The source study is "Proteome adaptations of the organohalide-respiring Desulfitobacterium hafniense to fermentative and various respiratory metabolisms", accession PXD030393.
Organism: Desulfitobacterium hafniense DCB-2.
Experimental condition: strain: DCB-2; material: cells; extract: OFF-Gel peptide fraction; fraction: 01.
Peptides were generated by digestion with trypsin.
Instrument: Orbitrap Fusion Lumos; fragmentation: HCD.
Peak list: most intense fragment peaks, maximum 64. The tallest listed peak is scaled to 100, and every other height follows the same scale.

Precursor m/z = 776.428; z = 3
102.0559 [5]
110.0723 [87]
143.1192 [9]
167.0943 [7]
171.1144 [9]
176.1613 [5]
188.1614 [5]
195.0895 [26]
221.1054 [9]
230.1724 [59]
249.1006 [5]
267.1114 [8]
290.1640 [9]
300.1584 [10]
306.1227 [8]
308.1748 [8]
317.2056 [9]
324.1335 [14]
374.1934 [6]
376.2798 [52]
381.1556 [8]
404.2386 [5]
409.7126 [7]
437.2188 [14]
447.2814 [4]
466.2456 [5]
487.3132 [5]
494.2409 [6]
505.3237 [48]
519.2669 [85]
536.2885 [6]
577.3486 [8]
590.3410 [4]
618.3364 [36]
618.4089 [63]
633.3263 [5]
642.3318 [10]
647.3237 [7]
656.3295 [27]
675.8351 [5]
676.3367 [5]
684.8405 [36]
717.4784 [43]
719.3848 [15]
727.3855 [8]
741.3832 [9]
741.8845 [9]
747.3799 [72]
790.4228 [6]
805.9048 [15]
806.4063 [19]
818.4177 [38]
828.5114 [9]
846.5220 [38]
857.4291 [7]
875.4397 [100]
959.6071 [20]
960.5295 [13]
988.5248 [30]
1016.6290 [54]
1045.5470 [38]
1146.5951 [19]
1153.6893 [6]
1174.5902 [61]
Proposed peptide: (+229.16)-SSDVEAGLGEHGLEVLEK(+229.16)
Confidence in the match: almost certain
Molecular formula: C95[13C]8H169N23[15N]2O35 | Theoretical neutral mass: 2326.2422 Da | Bond coverage: 17 of 17 | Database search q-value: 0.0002 | Taxon: Desulfitobacterium hafniense | Observed mass: 2326.262 Da | Order not fixed by the main ion series: none
Marked peaks: 102.0559 = immonium E, 110.0723 = immonium H, 143.1192 = int. GL-CO, 167.0943 = int. HG-CO, 171.1144 = int. GL, 195.0895 = int. HG, 230.1724 = cleaved tag, 249.1006 = int. EH-H2O, 267.1114 = int. EH, 300.1584 = int. VEA, 306.1227 = int. GEH-H2O, 308.1748 = int. HGL, 317.2056 = b1, 324.1335 = int. GEH, 376.2798 = y1, 381.1556 = int. GEHG, 404.2386 = b2, 437.2188 = int. LGEH, 487.3132 = y2-H2O, 505.3237 = y2, 519.2669 = b3, 577.3486 = y8^2, 590.3410 = a4, 618.3364 = b4, 618.4089 = y3, 647.3237 = b11-H2O^2, 656.3295 = b11^2, 675.8351 = b12-H2O^2, 676.3367 = b12-H2O^2 13C, 684.8405 = b12^2, 717.4784 = y4, 719.3848 = a5, 741.3832 = b13^2, 741.8845 = b13^2 13C, 747.3799 = b5, 790.4228 = a6, 805.9048 = b14^2, 806.4063 = b14^2 13C, 818.4177 = b6, 828.5114 = y5-H2O, 846.5220 = y5, 857.4291 = b7-H2O, 875.4397 = b7, 959.6071 = y6, 960.5295 = a8, 988.5248 = b8, 1016.6290 = y7, 1045.5470 = b9, 1146.5951 = a10, 1153.6893 = y8, 1174.5902 = b10